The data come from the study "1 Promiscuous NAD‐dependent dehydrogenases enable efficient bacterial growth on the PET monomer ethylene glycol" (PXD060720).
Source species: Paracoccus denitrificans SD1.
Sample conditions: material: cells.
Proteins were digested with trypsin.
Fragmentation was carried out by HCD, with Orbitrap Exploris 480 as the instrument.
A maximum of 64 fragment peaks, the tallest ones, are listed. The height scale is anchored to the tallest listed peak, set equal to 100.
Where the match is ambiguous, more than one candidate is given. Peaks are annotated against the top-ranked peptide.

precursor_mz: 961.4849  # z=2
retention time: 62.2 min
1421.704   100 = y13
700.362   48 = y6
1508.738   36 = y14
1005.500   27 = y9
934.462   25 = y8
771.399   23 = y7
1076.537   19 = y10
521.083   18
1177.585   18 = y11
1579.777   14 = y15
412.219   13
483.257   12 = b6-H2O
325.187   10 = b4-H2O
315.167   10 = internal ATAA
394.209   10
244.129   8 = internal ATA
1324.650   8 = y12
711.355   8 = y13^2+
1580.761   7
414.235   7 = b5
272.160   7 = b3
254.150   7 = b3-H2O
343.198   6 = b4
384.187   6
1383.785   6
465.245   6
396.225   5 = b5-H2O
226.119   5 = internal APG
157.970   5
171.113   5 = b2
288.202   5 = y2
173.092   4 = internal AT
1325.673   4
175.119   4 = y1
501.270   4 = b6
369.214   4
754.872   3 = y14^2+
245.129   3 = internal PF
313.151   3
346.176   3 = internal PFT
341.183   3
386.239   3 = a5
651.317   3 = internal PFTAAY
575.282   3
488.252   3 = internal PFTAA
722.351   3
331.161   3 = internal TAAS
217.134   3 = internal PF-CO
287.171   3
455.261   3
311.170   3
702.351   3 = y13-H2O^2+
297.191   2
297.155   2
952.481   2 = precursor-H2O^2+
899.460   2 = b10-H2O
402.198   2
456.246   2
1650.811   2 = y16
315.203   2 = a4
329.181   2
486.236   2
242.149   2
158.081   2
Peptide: VATAASPFTAAYAPGEEIR
Confidence: firm, 99%
Modified residues: none | Elemental formula: C86H132N22O28 | Intensity explained: 80% | Residues the ladder does not order: V1-A2, P14-E17